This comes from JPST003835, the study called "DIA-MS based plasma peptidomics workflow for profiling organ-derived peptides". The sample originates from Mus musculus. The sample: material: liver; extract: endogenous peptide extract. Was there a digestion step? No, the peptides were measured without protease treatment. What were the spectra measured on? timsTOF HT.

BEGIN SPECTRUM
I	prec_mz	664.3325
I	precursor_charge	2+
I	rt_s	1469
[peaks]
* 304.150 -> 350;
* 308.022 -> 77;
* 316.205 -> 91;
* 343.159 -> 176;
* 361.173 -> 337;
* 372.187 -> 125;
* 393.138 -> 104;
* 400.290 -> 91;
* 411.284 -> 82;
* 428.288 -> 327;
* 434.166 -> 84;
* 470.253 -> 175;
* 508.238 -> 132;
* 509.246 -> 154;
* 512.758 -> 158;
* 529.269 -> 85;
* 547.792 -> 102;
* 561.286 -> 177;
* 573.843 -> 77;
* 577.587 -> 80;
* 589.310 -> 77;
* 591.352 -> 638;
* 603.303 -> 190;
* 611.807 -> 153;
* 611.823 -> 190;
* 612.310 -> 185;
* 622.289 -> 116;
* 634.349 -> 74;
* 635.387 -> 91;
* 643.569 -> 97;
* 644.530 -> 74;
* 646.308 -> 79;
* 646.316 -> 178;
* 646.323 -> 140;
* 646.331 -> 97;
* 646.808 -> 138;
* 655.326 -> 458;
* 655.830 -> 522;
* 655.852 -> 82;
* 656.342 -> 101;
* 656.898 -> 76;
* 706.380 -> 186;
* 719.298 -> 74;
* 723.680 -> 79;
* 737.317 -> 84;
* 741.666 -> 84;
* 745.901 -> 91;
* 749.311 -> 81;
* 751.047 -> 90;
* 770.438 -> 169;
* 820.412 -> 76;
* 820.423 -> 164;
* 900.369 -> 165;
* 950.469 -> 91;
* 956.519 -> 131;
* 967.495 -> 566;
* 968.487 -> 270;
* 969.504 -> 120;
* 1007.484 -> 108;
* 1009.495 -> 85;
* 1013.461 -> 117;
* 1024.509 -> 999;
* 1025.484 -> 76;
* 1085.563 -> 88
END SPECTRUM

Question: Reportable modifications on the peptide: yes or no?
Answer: No, none to report.

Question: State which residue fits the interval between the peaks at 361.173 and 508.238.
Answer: A difference of 147.065 is observed; it matches phenylalanine (F), residue mass 147.068.

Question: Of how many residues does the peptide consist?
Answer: 12 residues in total.

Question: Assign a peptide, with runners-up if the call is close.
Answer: KSVLYDNFGPTS (confidence 0.99)

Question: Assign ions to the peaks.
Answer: 304.150 y3, 343.159 y4-H2O, 361.173 y4, 393.138 internal YDN, 400.290 a4, 428.288 b4, 434.166 internal DNFG, 508.238 y5, 512.758 b9 2+, 561.286 b10 2+, 591.352 b5, 603.303 b11-NH3 2+, 611.807 b11 2+, 612.310 b11 2+ isotope, 622.289 y6, 655.326 p-H2O 2+, 655.830 p-H2O 2+ isotope, 706.380 b6, 719.298 y7-H2O, 737.317 y7, 820.423 b7, 900.369 y8, 950.469 b8-NH3, 967.495 b8, 1007.484 b9-NH3, 1013.461 y9, 1024.509 b9